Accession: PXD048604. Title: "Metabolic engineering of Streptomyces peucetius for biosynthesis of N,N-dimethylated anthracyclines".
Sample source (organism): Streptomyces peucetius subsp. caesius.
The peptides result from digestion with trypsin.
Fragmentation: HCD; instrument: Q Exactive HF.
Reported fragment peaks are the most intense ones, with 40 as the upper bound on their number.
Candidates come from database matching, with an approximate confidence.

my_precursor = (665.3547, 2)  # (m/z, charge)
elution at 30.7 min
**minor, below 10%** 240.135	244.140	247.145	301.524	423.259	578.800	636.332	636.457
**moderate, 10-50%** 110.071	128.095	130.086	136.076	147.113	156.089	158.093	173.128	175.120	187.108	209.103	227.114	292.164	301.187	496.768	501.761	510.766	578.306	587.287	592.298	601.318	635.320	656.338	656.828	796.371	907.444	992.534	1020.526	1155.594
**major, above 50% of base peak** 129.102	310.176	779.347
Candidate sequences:
* SRWYADKLYK | 0.99
Modifications: none; Formula: C63H92N16O16; Error: +5.4 ppm; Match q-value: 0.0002; Protein match: Small ribosomal subunit protein uS3 (rpsC, A0ABY6ID65); Species: Streptomyces peucetius; Order not fixed by the main ion series: S1-R2, W3-D6
Explained peaks: 129.102 is y1-H2O+ | 779.347 is b6+ | 310.176 is y2+ | 147.113 is y1+ | 501.761 is b8-H2O++ | 130.086 is y1-NH3+ | 136.076 is Y immonium | 907.444 is b7+ | 510.766 is b8++ | 1020.526 is b8+ | 992.534 is a8+ | 227.114 is b2-NH3+ | 592.298 is b9++ | 292.164 is y2-H2O+ | 423.259 is y3+ | 244.140 is b2+